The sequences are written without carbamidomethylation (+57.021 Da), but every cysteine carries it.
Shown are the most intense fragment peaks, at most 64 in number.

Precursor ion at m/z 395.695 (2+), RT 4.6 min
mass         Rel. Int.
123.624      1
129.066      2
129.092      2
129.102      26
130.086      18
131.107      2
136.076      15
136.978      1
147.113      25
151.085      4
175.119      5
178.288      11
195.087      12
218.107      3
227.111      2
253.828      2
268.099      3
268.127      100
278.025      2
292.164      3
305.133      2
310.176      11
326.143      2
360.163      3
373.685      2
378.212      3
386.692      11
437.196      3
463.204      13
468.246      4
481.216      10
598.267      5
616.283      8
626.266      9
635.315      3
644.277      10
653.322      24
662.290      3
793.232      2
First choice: HGQGTYK (confident)
Modified residues: none
Chemical formula: C34H51N11O11
Theoretical neutral mass: 789.3770 Da
Intensity explained: 56%
Bonds covered: 5 of 6
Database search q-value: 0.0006
Species: Mus musculus
Neutral mass: 789.375 Da
Order not shown by the fragments: G4-T5
Annotation: y1 at 147.113 | y2 at 310.176 | y4 at 468.246 | y6 at 653.322 | b2 at 195.087 | b5 at 481.216 | b6 at 644.277 | y1-H2O at 129.102 | y1-NH3 at 130.086 | y2-H2O at 292.164 | y6-H2O at 635.315 | b3-H2O at 305.133 | b5-H2O at 463.204 | b6-H2O at 626.266 | a6 at 616.283 | p-H2O^2+ at 386.692 | immonium Y at 136.076

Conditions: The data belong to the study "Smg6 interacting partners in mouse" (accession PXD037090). In terms of species, the sample is from Mus musculus. Conditions of this sample: material: chromatoid body from testis; genotype: Smg6 germ-cell conditional knockout (Ngn3-Cre); extract: DDX4 immunoprecipitation (chromatoid body isolation). The protease here was trypsin. The spectra come from LTQ Orbitrap Elite, and fragmentation was by HCD.